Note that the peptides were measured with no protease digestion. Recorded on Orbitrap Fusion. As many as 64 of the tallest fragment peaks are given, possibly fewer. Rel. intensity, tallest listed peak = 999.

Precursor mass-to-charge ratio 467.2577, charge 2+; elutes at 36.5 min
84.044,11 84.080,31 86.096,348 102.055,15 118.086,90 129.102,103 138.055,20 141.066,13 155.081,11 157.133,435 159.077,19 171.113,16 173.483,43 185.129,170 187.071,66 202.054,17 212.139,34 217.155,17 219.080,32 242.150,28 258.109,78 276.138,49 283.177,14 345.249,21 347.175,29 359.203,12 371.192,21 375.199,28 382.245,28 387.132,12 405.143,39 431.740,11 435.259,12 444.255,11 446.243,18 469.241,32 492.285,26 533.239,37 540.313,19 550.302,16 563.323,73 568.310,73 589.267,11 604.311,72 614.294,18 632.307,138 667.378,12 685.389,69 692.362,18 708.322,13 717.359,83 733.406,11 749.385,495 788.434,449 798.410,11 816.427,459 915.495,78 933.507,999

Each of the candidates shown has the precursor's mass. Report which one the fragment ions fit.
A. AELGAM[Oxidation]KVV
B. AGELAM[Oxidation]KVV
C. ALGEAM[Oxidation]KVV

Choice C, ALGEAM[Oxidation]KVV. b and y ions matched: 10 for A, 11 for B and 15 for C.

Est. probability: 0.99
Peak labels:
- Imm-E-H2O, 84.044
- Imm-K-NH3, 84.080
- Imm-L/I, 86.096
- Imm-E, 102.055
- y(1)+, 118.086
- a(2)+, 157.133
- internal-GE-CO, 159.077
- internal-LG, 171.113
- b(2)+, 185.129
- internal-GE, 187.071
- y(2)+, 217.155
- internal-AM[Oxidation], 219.080
- b(3)+, 242.150
- internal-GEA, 258.109
- internal-M[Oxidation]K, 276.138
- y(3)+, 345.249
- internal-AM[Oxidation]K, 347.175
- b(4)+, 371.192
- y(7)++, 375.199
- internal-GEAM[Oxidation], 405.143
- y(8)++, 431.740
- p-CH4SO++, 435.259
- internal-AM[Oxidation]KV, 446.243
- y(4)+, 492.285
- y(5)+, 563.323
- b(6)+, 589.267
- y(7)-CH4SO+, 685.389
- y(6)+, 692.362
- b(7)+, 717.359
- y(7)+, 749.385
- a(8)+, 788.434
- b(8)-H2O+, 798.410
- b(8)+, 816.427
- p+, 933.507